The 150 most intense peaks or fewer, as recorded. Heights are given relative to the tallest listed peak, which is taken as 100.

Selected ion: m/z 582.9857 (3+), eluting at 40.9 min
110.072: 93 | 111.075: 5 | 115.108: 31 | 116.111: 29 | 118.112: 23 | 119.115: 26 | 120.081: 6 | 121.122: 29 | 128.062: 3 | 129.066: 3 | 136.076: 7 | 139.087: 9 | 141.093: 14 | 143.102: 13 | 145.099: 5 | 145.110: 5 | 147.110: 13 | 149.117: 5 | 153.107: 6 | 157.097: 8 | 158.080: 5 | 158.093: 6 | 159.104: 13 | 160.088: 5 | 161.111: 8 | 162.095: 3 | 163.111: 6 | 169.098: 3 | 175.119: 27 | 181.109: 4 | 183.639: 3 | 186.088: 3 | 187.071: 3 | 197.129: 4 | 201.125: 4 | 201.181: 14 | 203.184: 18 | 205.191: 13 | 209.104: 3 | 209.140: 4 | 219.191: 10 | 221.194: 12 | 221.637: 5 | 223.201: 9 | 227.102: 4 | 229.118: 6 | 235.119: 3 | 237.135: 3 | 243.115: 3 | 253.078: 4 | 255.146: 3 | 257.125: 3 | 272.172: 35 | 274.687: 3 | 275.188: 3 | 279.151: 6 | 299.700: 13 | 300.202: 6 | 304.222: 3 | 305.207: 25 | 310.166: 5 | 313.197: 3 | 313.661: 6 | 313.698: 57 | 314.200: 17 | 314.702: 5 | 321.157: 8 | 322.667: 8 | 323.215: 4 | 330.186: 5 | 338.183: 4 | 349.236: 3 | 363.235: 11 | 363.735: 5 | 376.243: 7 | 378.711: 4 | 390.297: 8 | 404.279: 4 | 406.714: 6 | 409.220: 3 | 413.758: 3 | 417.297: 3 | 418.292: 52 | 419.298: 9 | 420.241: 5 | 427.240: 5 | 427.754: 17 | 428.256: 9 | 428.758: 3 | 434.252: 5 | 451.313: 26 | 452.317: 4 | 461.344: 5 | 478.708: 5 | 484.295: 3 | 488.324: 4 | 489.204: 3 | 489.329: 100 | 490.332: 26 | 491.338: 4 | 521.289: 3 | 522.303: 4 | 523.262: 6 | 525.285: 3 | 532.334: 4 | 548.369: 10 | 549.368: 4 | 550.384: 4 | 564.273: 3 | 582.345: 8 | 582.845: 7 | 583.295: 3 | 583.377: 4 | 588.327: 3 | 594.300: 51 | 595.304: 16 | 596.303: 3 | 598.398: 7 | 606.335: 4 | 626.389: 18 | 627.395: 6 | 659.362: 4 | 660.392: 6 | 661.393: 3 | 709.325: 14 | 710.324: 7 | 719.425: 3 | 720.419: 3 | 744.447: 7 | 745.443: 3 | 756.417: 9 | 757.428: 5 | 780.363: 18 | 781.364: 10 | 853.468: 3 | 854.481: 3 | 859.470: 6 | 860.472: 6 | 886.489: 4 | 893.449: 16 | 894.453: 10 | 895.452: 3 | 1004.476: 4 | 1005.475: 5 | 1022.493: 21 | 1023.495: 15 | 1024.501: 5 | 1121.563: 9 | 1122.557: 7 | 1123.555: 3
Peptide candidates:
* [+304.2054]-IAHVELADAGQYR [very strong]
Modified residues: an iTRAQ 8-plex tag on the N-terminus; Formula: C70[13C]7H123N22[15N]O23; Calculated monoisotopic mass: 1745.9367 Da; Share of listed intensity explained: 61%
Assigned peaks: 489.329 (b2) | 110.072 (immonium H) | 313.698 (b3 2+) | 418.292 (b1) | 594.300 (y5) | 115.108 (reporter ion) | 116.111 (reporter ion) | 121.122 (reporter ion) | 175.119 (y1) | 119.115 (reporter ion) | 490.332 (b2 M+1) | 118.112 (reporter ion) | 1022.493 (y9) | 780.363 (y7) | 626.389 (b3) | 427.754 (b5 2+) | 314.200 (b3 2+ M+1) | 893.449 (y8) | 595.304 (y5 M+1) | 1023.495 (y9 M+1) | 709.325 (y6) | 363.235 (b4 2+) | 781.364 (y7 M+1) | 894.453 (y8 M+1) | 428.256 (b5 2+ M+1) | 419.298 (b1 M+1) | 1121.563 (y10) | 321.157 (y2-NH3) | 390.297 (a1) | 136.076 (immonium Y) | 598.398 (a3) | 710.324 (y6 M+1) | 1122.557 (y10 M+1) | 523.262 (y4) | 627.395 (b3 M+1) | 229.118 (int(VE)) | 158.093 (y1-NH3) | 1024.501 (y9 M+2) | 314.702 (b3 2+ M+2) | 111.075 (immonium H M+1) | 461.344 (a2) | 1005.475 (y9-NH3) | 363.735 (b4 2+ M+1) | 201.125 (int(VE-CO)) | 209.140 (int(HV-CO)) | 338.183 (y2) | 491.338 (b2 M+2) | 181.109 (int(AH-CO)) | 1004.476 (y9-H2O) | 187.071 (int(AD)) | 895.452 (y8 M+2) | 257.125 (int(AGQ)) | 484.295 (b6 2+) | 209.104 (int(AH)) | 596.303 (y5 M+2) | 186.088 (int(GQ)) | 428.758 (b5 2+ M+2) | 129.066 (int(AG)) | 1123.555 (y10 M+2) | 237.135 (int(HV))

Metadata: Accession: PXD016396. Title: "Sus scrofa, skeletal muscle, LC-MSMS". The sample comes from Sus scrofa domesticus. Experimental condition: run type: fraction series; strain: Duroc x Landrace x Large White crossbred; material: longissimus dorsi skeletal muscle; multiplexed diets: control (1.31% lysine), lysine deficiency (0.83% lysine), lysine rescue, pooled reference; fraction: 14. The sample was digested using trypsin. The instrument in this experiment was Orbitrap Fusion; ions were fragmented by HCD.